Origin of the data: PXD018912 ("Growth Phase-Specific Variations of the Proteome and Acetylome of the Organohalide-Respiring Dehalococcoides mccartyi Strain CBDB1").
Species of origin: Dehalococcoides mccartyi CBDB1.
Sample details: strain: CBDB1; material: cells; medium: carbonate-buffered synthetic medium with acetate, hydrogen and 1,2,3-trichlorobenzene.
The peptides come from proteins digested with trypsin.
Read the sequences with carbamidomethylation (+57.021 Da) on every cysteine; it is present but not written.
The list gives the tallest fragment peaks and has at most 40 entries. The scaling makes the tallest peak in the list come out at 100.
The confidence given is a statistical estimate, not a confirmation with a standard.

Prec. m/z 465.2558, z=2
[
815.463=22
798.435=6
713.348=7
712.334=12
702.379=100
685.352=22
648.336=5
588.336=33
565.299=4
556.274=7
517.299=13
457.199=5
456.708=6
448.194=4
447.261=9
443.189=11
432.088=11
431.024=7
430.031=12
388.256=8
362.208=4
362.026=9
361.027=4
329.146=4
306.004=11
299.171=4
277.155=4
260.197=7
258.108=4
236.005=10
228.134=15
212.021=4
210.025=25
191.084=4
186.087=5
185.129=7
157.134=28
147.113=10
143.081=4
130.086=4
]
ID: (+43.01)-AINAEQIK (prob. 0.80)
Peaks accounted for:
- 147.113: y(1)
- 260.197: y(2)
- 388.256: y(3)
- 517.299: y(4)
- 588.336: y(5)
- 702.379: y(6)
- 815.463: y(7)
- 228.134: b(2)
- 130.086: y(1)-17
- 685.352: y(6)-17
- 798.435: y(7)-17
- 186.087: internal-NA
- 258.108: internal-EQ
- 299.171: internal-INA
- 329.146: internal-AEQ
- 443.189: internal-NAEQ